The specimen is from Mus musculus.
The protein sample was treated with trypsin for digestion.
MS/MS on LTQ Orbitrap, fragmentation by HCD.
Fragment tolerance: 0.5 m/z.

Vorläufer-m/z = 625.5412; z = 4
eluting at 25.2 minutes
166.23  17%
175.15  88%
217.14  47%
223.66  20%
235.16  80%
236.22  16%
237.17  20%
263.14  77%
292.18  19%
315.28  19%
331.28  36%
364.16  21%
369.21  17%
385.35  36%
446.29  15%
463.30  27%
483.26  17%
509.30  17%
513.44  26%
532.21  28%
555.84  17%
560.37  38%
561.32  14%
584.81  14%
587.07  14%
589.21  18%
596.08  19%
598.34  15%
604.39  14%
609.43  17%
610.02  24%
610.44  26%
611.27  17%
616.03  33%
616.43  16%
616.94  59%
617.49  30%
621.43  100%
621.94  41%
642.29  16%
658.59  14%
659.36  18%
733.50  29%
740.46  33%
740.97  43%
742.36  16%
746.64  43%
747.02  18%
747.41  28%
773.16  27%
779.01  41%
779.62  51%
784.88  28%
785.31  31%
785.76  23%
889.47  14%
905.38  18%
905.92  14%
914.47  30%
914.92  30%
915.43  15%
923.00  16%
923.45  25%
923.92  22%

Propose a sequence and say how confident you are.
FDTYKPHQEYFPGRGDDDRR, probability 99%

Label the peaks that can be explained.
mz,ion
166.23,y(2)^2
175.15,y(1)
223.66,y(3)^2
235.16,a(2)
263.14,b(2)
331.28,y(2)
364.16,b(3)
446.29,y(3)
509.30,b(8)^2 or b(4)-18
596.08,y(10)^2
616.03,y(15)^3
621.43,prec-18^4
659.36,y(5)-17
733.50,y(6)
746.64,y(18)^3
889.47,y(7) or b(7)
923.00,y(15)^2

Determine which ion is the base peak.
The peak at m/z 621.43 comes from prec-18^4, that is, the whole peptide after loss of water.

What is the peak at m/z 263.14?
That peak, m/z 263.14, is b(2): the first 2 residues (FD), charge 1+.